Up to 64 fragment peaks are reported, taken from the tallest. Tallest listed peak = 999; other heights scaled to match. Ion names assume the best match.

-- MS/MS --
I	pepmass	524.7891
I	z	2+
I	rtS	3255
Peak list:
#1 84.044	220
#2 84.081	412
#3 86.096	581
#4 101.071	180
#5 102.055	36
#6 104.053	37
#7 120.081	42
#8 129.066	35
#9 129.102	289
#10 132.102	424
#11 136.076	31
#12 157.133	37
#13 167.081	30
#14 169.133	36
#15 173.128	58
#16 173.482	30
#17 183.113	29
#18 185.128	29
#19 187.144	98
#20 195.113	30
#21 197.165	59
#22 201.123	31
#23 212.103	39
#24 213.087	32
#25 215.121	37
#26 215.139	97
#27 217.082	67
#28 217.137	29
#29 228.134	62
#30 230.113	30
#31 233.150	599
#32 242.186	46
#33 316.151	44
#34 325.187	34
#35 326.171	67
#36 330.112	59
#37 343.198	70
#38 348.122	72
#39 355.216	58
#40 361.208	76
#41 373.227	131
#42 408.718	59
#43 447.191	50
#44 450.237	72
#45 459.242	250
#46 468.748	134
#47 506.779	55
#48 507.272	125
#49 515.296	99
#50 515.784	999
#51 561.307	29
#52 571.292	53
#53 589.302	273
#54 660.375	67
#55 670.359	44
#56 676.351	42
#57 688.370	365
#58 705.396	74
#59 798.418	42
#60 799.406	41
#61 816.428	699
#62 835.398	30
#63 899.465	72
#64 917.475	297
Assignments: 132.102 y1+, 233.150 y2+, 361.208 y3+, 676.351 y6+, 242.186 b2+, 373.227 b3+, 589.302 b5+, 688.370 b6+, 816.428 b7+, 408.718 b7++, 917.475 b8+, 459.242 b8++, 215.139 y2-H2O+, 343.198 y3-H2O+, 355.216 b3-H2O+, 571.292 b5-H2O+, 670.359 b6-H2O+, 798.418 b7-H2O+, 799.406 b7-NH3+, 899.465 b8-H2O+, 450.237 b8-H2O++, 561.307 a5+, 660.375 a6+, 515.784 p-H2O++, 212.103 internal QT-H2O, 217.082 internal SE, 228.134 internal VQ, 230.113 internal QT, 316.151 internal SEV, 330.112 internal MSE-H2O, 348.122 internal MSE, 447.191 internal MSEV, 84.044 imm(E-H2O), 84.081 imm(K-NH3), 86.096 imm(L/I), 101.071 imm(Q), 102.055 imm(E), 104.053 imm(M)
Possible identities:
* KLMSEVQTL: 0.99
Formula: C45H81N11O15S; Monoisotopic mass: 1047.5634 Da; Precursor mass error: +0.2 ppm; Organism: Homo sapiens; Precursor neutral mass: 1047.564 Da

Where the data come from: Organism of origin: Homo sapiens. Recorded for this sample: run type: fraction series; strain: SK-N-MC expressing HLA-A*02:01; material: cells; health: Ewing sarcoma; treatment: interferon gamma; dose: 100 IU/mL; time: 24 h; extract: HLA class I peptides (bb7.2 immunoprecipitation); fraction: 9. No protease digestion was performed before the peptides were measured. Data were collected with HCD fragmentation on Orbitrap Fusion.